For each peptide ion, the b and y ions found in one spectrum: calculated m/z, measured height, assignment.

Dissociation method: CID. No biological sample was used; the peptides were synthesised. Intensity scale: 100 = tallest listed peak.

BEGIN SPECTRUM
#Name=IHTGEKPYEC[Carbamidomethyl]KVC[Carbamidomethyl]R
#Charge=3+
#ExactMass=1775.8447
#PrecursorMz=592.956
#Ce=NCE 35
#Product m/z,Height %,assignment
251.150,22,b2
335.150,3,y2
352.198,3,b3
361.675,6,y5++
434.218,5,y3
507.728,1,y7++
528.261,1,b9++
538.262,4,b5
556.255,9,y8++
562.313,13,y4
620.302,8,y9++
672.324,1,b11++
684.824,2,y10++
713.334,30,y11++
721.858,2,b12++
722.344,4,y5
763.410,2,b7
763.858,100,y12++
832.388,2,y13++
851.386,1,y6
1055.516,1,b9
1111.502,4,y8
END SPECTRUM

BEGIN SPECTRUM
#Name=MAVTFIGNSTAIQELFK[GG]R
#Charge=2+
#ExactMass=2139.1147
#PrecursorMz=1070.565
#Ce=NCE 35
#Product m/z,Height %,assignment
403.201,1,b4
417.257,11,y2
550.269,9,b5
564.325,23,y3
653.859,1,y10++
663.353,10,b6
677.409,19,y4
720.375,3,b7
739.392,3,y12++
795.934,10,y13++
806.452,24,y5
834.418,5,b8
869.468,8,y14++
919.992,26,y15++
921.450,5,b9
934.510,61,y6
969.526,13,y16++
1005.044,11,y17++
1022.498,4,b10
1047.595,31,y7
1093.535,4,b11
1118.632,28,y8
1206.619,7,b12
1219.679,25,y9
1306.711,27,y10
1334.677,3,b13
1420.754,22,y11
1463.720,4,b14
1477.776,100,y12
1576.804,4,b15
1590.860,27,y13
1723.872,2,b16
1737.928,7,y14
1838.976,2,y15
1966.010,11,b17
END SPECTRUM

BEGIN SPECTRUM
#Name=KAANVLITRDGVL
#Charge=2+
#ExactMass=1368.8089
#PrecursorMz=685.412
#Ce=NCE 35
#Product m/z,Height %,assignment
200.139,2,b2
231.170,1,y2
271.176,3,b3
299.190,2,b6++
355.732,3,b7++
385.219,6,b4
387.229,1,y7++
403.219,2,y4
406.255,1,b8++
484.288,26,b5
493.306,13,y9++
541.819,100,b10++
559.320,10,y5
570.330,21,b11++
585.846,3,y11++
597.372,23,b6
619.864,89,b12++
621.364,19,y12++
660.367,39,y6
710.456,14,b7
773.452,45,y7
811.504,8,b8
886.536,83,y8
967.605,16,b9
985.604,23,y9
1082.632,5,b10
1099.647,13,y10
1139.653,3,b11
1170.684,22,y11
1238.722,1,b12
1241.721,29,y12
END SPECTRUM

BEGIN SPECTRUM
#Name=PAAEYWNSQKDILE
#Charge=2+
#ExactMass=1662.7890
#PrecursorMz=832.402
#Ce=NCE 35
#Product m/z,Height %,assignment
261.145,4,y2
369.177,6,b4
489.255,1,y4
532.240,10,b5
588.278,2,b10++
617.350,6,y5
645.791,100,b11++
702.333,64,b12++
718.320,20,b6
745.409,20,y6
748.357,2,y12++
758.875,22,b13++
783.875,4,y13++
919.394,3,b8
946.484,8,y8
1047.453,11,b9
1132.563,9,y9
1175.548,6,b10
1290.575,8,b11
1295.627,6,y10
1403.659,17,b12
1424.669,1,y11
1495.706,2,y12
1516.743,1,b13
END SPECTRUM

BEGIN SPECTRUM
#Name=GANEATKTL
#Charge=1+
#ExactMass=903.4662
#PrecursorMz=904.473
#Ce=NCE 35
#Product m/z,Height %,assignment
361.245,7,y3
372.151,3,b4
443.188,13,b5
462.292,10,y4
533.329,6,y5
544.236,36,b6
662.372,3,y6
672.331,21,b7
773.379,100,b8
776.415,5,y7
END SPECTRUM